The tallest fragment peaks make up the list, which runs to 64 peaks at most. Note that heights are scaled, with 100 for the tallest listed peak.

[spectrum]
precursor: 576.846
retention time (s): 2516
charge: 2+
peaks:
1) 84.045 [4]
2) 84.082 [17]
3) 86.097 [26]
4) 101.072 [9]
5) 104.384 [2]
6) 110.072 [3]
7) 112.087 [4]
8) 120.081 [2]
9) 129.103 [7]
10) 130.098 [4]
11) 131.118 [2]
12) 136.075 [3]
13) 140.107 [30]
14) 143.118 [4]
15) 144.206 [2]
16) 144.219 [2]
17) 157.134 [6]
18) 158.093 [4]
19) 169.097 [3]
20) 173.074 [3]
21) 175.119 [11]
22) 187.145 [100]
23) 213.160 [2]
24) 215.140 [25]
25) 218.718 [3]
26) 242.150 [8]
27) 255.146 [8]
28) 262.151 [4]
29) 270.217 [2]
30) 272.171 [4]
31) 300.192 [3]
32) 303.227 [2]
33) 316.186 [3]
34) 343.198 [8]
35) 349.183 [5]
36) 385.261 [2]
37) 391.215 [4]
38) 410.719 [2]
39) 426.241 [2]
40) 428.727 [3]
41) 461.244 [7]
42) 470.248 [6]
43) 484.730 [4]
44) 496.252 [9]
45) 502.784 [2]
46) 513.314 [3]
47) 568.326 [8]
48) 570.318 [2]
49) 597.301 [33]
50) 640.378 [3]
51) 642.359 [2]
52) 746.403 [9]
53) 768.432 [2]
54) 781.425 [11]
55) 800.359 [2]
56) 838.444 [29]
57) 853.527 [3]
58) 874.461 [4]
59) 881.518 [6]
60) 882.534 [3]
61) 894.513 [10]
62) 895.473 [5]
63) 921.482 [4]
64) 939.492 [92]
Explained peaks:
mz,ion
175.119,y1
272.171,y2
385.261,y3
513.314,y4
642.359,y5
242.150,b2
640.378,b5
768.432,b6
881.518,b7
158.093,y1-NH3
255.146,y2-NH3
781.425,y6-NH3
391.215,y6-NH3++
894.513,y7-NH3
853.527,a7
568.326,prec-NH3++
84.045,immonium E-H2O
86.097,immonium L/I
101.072,immonium Q
112.087,immonium R-NH3
Matches: {"IQLREQLPR": "99%"}
Chemical formula: C50H89N17O14 | Calculated mass: 1151.6775 Da | Taxon: Homo sapiens | Measured neutral mass: 1151.677 Da

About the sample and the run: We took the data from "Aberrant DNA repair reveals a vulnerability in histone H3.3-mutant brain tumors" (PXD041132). The analysed material came from Homo sapiens. The digestion used trypsin. The mass spectrometer used was Q Exactive HF, with HCD as the fragmentation method.